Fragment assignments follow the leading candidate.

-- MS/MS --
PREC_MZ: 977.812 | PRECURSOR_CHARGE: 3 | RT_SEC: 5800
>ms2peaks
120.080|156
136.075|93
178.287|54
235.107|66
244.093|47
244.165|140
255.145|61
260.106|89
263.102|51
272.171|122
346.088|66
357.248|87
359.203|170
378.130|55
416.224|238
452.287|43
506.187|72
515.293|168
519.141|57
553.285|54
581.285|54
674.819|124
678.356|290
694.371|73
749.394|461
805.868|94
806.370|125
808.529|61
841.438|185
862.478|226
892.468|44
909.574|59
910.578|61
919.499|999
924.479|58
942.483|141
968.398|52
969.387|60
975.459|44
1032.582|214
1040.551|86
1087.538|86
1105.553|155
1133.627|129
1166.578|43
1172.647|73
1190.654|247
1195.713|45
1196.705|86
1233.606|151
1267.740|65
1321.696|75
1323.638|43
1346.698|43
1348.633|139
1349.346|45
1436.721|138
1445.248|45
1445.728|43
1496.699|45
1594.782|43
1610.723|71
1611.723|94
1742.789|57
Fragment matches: {"272.171": "y2", "359.203": "y3", "416.224": "y4", "515.293": "y5", "678.356": "y6", "749.394": "y7", "862.478": "y8", "919.499": "y9", "1032.582": "y10", "1133.627": "y11", "1190.654": "y12", "1321.696": "y13", "1436.721": "y14", "260.106": "b2", "581.285": "b5", "694.371": "b6", "841.438": "b7", "942.483": "b8", "1105.553": "b9", "1233.606": "b10", "1348.633": "b11", "674.819": "b11^2+", "1610.723": "b13", "805.868": "b13^2+", "255.145": "y2-NH3", "1172.647": "y12-H2O", "924.479": "b8-H2O", "1087.538": "b9-H2O", "235.107": "internal AY", "244.093": "internal QD", "263.102": "internal DF", "378.130": "internal DFD", "506.187": "internal QDFD", "120.080": "Imm-F", "136.075": "Imm-Y", "806.370": "b13^2+ M+1", "1611.723": "b13 M+1"}
Call: VC(cam)LAHLFTYQDFDMGTLGLAYVGSPR (99%)
Molecular formula: C133H199N33O38S2
Monoisotopic mass: 2930.4095 Da
Bonds covered: 21 of 25
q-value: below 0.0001
From protein: Disintegrin and metalloproteinase domain-containing protein 17 (ADAM17, P78536)
Location: 332-357
Protein's organism: Homo sapiens
Measured neutral mass: 2930.414 Da
Residues whose order the peaks leave open: V1-C2, L3-H5, P25-R26

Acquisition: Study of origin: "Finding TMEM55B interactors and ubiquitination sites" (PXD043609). Species sampled: Homo sapiens. Conditions of this sample: strain: U2OS; material: cells; genotype: overexpression of TMEM55B-GFP; extract: GFP immunoprecipitation, gel bands. The protease used was trypsin. Spectra were acquired by HCD fragmentation; the instrument was Orbitrap Fusion Lumos.